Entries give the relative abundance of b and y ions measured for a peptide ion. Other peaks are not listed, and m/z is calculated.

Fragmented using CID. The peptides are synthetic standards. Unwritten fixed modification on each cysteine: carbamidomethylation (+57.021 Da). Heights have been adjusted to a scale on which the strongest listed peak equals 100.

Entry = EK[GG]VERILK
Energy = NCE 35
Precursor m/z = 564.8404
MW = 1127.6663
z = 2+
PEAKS
999.63 [41%] y7+
982.57 [100%] b7+
869.48 [39%] b6+
757.49 [74%] y6+
756.40 [19%] b5+
658.42 [34%] y5+
600.30 [7%] b4+
529.38 [66%] y4+
500.32 [88%] y7++
491.79 [47%] b7++
471.26 [18%] b3+
435.25 [21%] b6++
379.25 [4%] y6++
373.28 [19%] y3+
372.19 [19%] b2+
329.72 [3%] y5++
300.65 [1%] b4++
260.20 [24%] y2+

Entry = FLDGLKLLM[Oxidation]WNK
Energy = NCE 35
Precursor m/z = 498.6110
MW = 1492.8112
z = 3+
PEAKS
674.39 [100%] b6+
559.82 [67%] y9++
474.77 [11%] y7++
376.19 [22%] b3+
261.16 [100%] b2+

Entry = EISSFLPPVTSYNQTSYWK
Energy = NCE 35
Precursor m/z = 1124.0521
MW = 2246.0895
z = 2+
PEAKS
1914.91 [1%] b17+
1683.84 [6%] y14+
1570.75 [100%] y13+
1473.70 [5%] y12+
1277.58 [11%] y10+
1176.53 [6%] y9+
1089.50 [2%] y8+
1071.57 [3%] b10+
1002.99 [2%] y17++
970.52 [5%] b9+
959.47 [2%] y16++
926.44 [2%] y7+
842.42 [4%] y14++
785.88 [38%] y13++
684.34 [1%] y5+
677.35 [12%] b6+
583.29 [1%] y4+
564.27 [5%] b5+

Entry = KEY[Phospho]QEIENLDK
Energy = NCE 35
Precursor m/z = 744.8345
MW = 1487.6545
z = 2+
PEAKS
1360.57 [48%] y10+
1342.56 [100%] b10+
1231.52 [38%] y9+
1227.53 [51%] b9+
1114.45 [37%] b8+
1000.40 [73%] b7+
988.49 [13%] y8+
871.36 [74%] b6+
860.44 [32%] y7+
758.28 [23%] b5+
731.39 [49%] y6+
680.79 [9%] y10++
671.78 [7%] b10++
629.23 [11%] b4+
618.31 [79%] y5+
614.27 [13%] b9++
557.73 [2%] b8++
501.17 [12%] b3+
500.70 [3%] b7++
489.27 [67%] y4+
436.18 [1%] b6++
379.64 [1%] b5++
375.22 [20%] y3+
262.14 [30%] y2+
258.14 [3%] b2+

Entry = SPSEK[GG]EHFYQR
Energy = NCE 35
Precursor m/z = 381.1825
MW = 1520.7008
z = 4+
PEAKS
669.32 [1%] y9++
613.31 [4%] y4+
561.28 [5%] y7++
478.90 [62%] y10+++
466.24 [7%] y3+
455.21 [7%] b7++
449.87 [1%] b10+++
446.55 [100%] y9+++
417.54 [2%] y8+++
401.17 [2%] b4+
374.52 [6%] y7+++
352.83 [19%] b8+++
322.16 [3%] b5++
307.16 [14%] y4++
303.81 [2%] b7+++
303.18 [6%] y2+
293.81 [2%] y6+++
272.12 [2%] b3+
185.09 [14%] b2+
175.12 [1%] y1+

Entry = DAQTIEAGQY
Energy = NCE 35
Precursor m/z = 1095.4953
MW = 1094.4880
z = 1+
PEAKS
914.42 [100%] b9+
909.43 [6%] y8+
786.36 [40%] b8+
781.37 [9%] y7+
729.34 [69%] b7+
680.33 [8%] y6+
658.30 [36%] b6+
567.24 [20%] y5+
529.26 [18%] b5+
438.20 [2%] y4+
416.18 [4%] b4+
315.13 [1%] b3+